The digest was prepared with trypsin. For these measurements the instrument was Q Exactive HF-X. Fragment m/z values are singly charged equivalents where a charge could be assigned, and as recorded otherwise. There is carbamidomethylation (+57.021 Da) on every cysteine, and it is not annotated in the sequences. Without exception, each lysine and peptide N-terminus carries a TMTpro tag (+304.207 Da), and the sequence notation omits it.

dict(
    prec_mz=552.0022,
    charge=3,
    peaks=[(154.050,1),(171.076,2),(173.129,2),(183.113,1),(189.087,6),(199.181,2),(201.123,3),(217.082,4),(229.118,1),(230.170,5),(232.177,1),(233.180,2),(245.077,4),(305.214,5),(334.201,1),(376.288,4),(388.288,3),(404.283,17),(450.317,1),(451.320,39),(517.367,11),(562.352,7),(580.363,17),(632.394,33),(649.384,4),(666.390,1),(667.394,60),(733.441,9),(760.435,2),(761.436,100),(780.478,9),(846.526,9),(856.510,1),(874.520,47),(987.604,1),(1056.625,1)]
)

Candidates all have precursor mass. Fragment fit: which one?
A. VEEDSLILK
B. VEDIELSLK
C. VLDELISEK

Select C (VLDELISEK). Matched b and y ion counts: 2 for A, 3 for B and 11 for C.

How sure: 0.99
Explained peaks:
internal IS-28	173.129
internal IS-18	183.113
internal SE-28	189.087
internal IS	201.123
internal SE	217.082
internal LD	229.118
internal DE	245.077
intact tag	305.214
y3^2+	334.201
a1	376.288
b1	404.283
y1	451.320
b2	517.367
y2-18	562.352
y2	580.363
b3	632.394
y3-18	649.384
y3	667.394
a4	733.441
b4	761.436
y4	780.478
a5	846.526
b5-18	856.510
b5	874.520
b6	987.604
b7-18	1056.625